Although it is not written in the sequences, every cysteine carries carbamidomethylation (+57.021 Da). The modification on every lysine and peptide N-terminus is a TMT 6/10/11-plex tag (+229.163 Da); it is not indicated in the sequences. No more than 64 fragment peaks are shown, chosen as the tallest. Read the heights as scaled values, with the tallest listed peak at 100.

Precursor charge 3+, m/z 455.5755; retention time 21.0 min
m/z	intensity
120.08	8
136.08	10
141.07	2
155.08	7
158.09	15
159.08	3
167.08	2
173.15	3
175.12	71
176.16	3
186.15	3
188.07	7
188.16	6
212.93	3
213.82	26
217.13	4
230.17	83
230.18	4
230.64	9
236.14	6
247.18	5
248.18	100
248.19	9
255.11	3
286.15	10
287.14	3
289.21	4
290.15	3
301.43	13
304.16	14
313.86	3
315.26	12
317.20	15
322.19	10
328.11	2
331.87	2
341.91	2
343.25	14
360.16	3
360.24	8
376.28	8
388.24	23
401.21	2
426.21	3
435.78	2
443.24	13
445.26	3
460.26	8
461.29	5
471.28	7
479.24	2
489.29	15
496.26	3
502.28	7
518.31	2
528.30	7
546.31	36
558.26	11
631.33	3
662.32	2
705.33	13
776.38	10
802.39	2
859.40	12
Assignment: SATGPFDRER
Probability: 99%
Mods: only the fixed ones | Chemical formula: C55[13C]4H94N17[15N]O19 | Calculated mass: 1363.7047 Da | Error: -0.0 ppm | Matched intensity: 57% | Cleavages seen: 7 of 9 | Residues whose order the peaks leave open: P5-D7
Peak assignments:
ion	m/z
whole tag	230.17
y1	175.12
b4	546.31
b2	388.24
b1	317.20
b3	489.29
y1-NH3	158.09
y2	304.16
y3-NH3	443.24
y5-NH3	705.33
y7-NH3	859.40
y4-NH3	558.26
y2-H2O	286.15
y3^2	230.64
a2	360.24
y3	460.26
F immonium	120.08
b3-H2O	471.28
b4-H2O	528.30
int GP	155.08
a3	461.29
a1	289.21
y2-NH3	287.14
int TG	159.08
int PFD	360.16
int TG-H2O	141.07
a4	518.31
y6-NH3	802.39

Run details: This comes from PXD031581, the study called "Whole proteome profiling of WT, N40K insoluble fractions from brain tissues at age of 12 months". The sample was sourced from Mus musculus. Conditions of this sample: run type: fraction series; material: hippocampus; time: 12 months of age; extract: RIPA-insoluble fraction (8 M urea, 2% SDS); tmt mix: wild type and N40K transgenic; fraction: 33. Enzyme: trypsin. Measured on Q Exactive HF (HCD).